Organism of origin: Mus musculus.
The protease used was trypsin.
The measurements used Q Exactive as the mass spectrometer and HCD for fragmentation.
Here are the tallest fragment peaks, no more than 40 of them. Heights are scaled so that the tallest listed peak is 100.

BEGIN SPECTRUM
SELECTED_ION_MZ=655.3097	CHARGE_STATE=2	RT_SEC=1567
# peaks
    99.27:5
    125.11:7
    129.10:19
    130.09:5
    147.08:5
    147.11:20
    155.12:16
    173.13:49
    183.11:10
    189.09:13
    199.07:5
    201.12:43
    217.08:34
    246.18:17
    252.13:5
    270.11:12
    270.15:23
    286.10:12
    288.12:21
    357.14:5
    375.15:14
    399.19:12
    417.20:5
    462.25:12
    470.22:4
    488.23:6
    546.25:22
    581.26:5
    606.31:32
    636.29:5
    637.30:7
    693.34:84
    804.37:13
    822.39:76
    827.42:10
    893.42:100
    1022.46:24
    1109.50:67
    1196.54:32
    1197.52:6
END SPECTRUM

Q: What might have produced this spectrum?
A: LSSEAESGSSEVK
Confidence: 0.99

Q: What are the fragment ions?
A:
mz,ion
129.10,y1-18
130.09,y1-17
147.11,y1
173.13,a2
183.11,b2-18
189.09,int. SE-28
199.07,int. SE-18
201.12,b2
217.08,int. SE
246.18,y2
270.11,int. SEA-18
270.15,b3-18
288.12,int. SEA
375.15,int. SSEA
399.19,b4-18
417.20,b4
462.25,y4
470.22,b5-18
488.23,b5
546.25,y11-18(2+)
606.31,y6
693.34,y7
804.37,y8-18
822.39,y8
893.42,y9
1022.46,y10
1109.50,y11
1196.54,y12